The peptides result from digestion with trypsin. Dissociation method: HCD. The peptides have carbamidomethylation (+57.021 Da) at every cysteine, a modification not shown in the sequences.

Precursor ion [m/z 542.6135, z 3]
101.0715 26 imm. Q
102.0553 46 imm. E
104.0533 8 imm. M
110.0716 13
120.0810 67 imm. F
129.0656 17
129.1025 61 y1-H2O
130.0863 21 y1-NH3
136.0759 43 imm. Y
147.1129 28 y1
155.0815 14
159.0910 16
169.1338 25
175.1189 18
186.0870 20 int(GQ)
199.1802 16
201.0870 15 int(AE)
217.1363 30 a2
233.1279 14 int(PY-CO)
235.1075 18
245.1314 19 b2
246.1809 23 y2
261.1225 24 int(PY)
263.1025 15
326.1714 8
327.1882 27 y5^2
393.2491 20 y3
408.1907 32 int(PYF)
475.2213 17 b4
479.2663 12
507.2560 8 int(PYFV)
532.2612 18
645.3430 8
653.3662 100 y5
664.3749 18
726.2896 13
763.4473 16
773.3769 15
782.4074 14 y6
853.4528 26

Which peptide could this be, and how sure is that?
LMETLGQAEPYFVK (confidence 99%)

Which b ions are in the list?
b2 and b4.

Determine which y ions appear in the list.
y1, y2, y3, y5 and y6.